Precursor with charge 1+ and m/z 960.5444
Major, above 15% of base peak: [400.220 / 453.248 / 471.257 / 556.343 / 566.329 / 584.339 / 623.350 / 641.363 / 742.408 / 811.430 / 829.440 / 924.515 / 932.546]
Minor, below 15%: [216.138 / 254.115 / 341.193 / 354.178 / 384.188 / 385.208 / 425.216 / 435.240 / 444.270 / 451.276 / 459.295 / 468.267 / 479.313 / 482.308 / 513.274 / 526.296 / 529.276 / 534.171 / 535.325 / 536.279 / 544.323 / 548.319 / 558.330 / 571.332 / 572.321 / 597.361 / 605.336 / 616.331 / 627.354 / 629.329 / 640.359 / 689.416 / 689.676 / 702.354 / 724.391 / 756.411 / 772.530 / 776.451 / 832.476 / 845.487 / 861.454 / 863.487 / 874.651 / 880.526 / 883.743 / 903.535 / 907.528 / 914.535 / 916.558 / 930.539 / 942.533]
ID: PSSKALGTSL - almost certain
Mods: none; Mass error: +8.7 ppm; Matched intensity: 67%; Protein: Phospholipid-transporting ATPase VB (ATP10B, O94823); Position in protein: 609-618; Taxon: Homo sapiens
Explained peaks: y7 at 689.416 | y8 at 776.451 | y9 at 863.487 | b4 at 400.220 | b5 at 471.257 | b6 at 584.339 | b7 at 641.363 | b8 at 742.408 | b9 at 829.440 | b5-H2O at 453.248 | b6-H2O at 566.329 | b7-H2O at 623.350 | b8-H2O at 724.391 | b9-H2O at 811.430 | a6 at 556.343 | prec-H2O at 942.533 | SK internal at 216.138

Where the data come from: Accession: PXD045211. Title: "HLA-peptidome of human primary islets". The specimen is from Homo sapiens. Sample conditions: material: pancreatic islets; clinical group: non-diabetic donor; treatment: none (untreated); extract: HLA class I-bound peptides (W6/32 immunoprecipitation). The peptides were analyzed without enzymatic digestion. Measured on timsTOF SCP.